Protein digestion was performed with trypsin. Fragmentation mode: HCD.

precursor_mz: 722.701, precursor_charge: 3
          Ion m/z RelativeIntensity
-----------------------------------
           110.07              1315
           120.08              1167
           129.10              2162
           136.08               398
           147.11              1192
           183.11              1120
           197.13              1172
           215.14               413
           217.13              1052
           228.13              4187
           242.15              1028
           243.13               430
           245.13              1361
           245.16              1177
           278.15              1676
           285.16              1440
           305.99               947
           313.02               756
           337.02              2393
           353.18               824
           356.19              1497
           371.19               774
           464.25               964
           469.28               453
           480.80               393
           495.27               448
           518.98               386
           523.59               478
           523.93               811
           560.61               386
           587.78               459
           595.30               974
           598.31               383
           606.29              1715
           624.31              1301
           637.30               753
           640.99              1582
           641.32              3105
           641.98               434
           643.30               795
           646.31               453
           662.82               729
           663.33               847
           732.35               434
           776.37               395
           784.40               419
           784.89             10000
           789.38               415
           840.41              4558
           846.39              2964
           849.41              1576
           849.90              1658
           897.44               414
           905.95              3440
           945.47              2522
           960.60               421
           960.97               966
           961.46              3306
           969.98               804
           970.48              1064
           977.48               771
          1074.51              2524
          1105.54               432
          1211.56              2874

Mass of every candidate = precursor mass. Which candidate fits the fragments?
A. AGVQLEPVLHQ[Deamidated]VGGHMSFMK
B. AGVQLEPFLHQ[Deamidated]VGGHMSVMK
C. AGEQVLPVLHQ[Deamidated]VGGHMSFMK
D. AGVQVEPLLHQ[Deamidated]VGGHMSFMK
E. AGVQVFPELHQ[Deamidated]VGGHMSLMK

Option: B; peptide: AGVQLEPFLHQ[Deamidated]VGGHMSVMK.

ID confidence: very strong, 99%
Annotated peaks: 110.07 (immonium H) | 120.08 (immonium F) | 129.10 (y1-H2O) | 147.11 (y1) | 215.14 (LE-CO internal) | 217.13 (PF-CO internal) | 228.13 (b3) | 242.15 (QL internal) | 243.13 (LE internal) | 245.13 (PF internal) | 278.15 (y2) | 285.16 (GVQ internal) | 353.18 (QLE-H2O internal) | 356.19 (b4) | 371.19 (QLE internal) | 464.25 (y4) | 469.28 (b5) | 495.27 (PFLH internal) | 595.30 (y5) | 598.31 (b6) | 606.29 (y11++) | 624.31 (PFLHQ[Deamidated] internal) | 662.82 (y12++) | 732.35 (y6) | 776.37 (y14-NH3++) | 784.89 (y14++) | 789.38 (y7) | 840.41 (y15-H2O++) | 846.39 (y8) | 849.41 (y15++) | 897.44 (y16-NH3++) | 905.95 (y16++) | 945.47 (y9) | 960.97 (y17-H2O++) | 961.46 (y17-NH3++) | 969.98 (y17++) | 970.48 (y17++ 13C) | 1074.51 (y10) | 1211.56 (y11)